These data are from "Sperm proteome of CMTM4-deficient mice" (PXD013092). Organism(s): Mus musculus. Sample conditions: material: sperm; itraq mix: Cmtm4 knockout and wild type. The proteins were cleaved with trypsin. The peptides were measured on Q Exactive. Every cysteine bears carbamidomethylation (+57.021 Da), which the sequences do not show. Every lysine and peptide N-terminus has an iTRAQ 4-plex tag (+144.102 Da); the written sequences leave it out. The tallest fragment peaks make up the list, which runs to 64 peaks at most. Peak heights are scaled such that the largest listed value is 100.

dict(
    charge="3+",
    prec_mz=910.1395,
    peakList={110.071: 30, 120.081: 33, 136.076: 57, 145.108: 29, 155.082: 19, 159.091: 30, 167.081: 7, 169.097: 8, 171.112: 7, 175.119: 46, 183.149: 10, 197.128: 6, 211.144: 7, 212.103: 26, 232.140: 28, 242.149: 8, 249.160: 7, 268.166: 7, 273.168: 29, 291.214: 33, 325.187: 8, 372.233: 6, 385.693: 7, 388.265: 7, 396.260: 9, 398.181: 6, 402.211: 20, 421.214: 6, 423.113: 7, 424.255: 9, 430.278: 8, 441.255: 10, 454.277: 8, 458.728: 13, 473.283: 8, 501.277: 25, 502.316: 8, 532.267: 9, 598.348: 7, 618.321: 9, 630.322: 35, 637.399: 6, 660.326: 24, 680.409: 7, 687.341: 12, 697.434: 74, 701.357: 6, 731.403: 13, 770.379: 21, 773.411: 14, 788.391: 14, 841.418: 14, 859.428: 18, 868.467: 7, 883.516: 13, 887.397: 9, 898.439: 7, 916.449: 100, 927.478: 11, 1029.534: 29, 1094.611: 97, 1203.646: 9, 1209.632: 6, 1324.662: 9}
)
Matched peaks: 916.449 b8+, 1094.611 y10+, 697.434 y7+, 136.076 immonium Y, 175.119 y1+, 630.322 b4+, 159.091 immonium W, 145.108 intact tag, 1029.534 b9+, 273.168 b1+, 212.103 internal-PN, 501.277 b3+, 770.379 b6-H2O+, 402.211 b2+, 155.082 internal-PG, 859.428 b7+, 841.418 b7-H2O+, 788.391 b6+, 883.516 y8+, 687.341 b5+, 1324.662 y12+, 424.255 internal-PGIGV, 242.149 internal-AGL, 473.283 a3+, 430.278 y4+, 325.187 internal-PGIG, 268.166 internal-PGI, 680.409 y7-NH3+, 898.439 b8-H2O+, 171.112 internal-GL, 1209.632 y11+, 398.181 internal-PNW
Ranking:
  QEVEGTAGLLYVDDPNWPGIGVVR 0.99
Formula: C120[13C]3H190N31[15N]O38 | Error: -0.8 ppm | Explained intensity: 68% | Protein match: Pyridoxal-dependent decarboxylase domain-containing protein 1 (Pdxdc1, Q99K01) | Location: 501-524 | Organism: Mus musculus